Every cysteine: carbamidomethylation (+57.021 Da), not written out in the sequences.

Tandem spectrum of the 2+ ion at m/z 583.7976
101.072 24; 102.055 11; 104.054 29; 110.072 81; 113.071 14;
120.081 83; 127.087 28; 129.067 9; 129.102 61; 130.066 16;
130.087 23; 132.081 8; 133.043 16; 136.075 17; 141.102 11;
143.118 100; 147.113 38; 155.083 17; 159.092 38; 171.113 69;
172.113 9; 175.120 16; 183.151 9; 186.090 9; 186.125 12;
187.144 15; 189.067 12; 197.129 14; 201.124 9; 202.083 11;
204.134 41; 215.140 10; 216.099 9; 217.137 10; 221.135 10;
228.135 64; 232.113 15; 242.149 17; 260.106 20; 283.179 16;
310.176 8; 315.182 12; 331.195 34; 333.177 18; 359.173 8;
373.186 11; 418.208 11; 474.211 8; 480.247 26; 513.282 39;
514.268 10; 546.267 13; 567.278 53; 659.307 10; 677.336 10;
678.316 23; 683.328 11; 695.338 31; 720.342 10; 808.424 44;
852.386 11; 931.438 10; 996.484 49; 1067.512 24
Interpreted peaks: {"y1 +K": 147.113, "y2 +G": 204.134, "y3 +E": 333.177, "y4 +F": 480.247, "y5 +S": 567.278, "y6 +Q": 695.338, "y7 +L": 808.424, "y9 +GM": 996.484, "y10 +A": 1067.512, "b2 +VA": 171.113, "b3 +G": 228.135, "b4 +M": 359.173, "y1-H2O": 129.102, "y1-NH3": 130.087, "y2-H2O": 186.125, "y6-NH3": 678.316, "a2": 143.118, "int. AG": 129.067, "int. GM": 189.067, "int. QS": 216.099, "int. LQ": 242.149, "int. AGM": 260.106, "immonium Q": 101.072, "immonium E": 102.055, "immonium M": 104.054, "immonium F": 120.081}
Plausible peptides:
* VAGMLQSFEGK (confidence 99%)
Monoisotopic mass: 1165.5801 Da
Matched intensity: 60%
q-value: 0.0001

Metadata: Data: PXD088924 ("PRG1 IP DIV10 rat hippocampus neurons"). Origin (species): Rattus norvegicus. Conditions of this sample: material: primary hippocampal neurons, immunoprecipitate; time: 10 days in vitro. The sample was digested using trypsin. Acquisition instrument: Q Exactive HF-X. Fragment m/z values are singly charged equivalents where a charge could be assigned, and as recorded otherwise.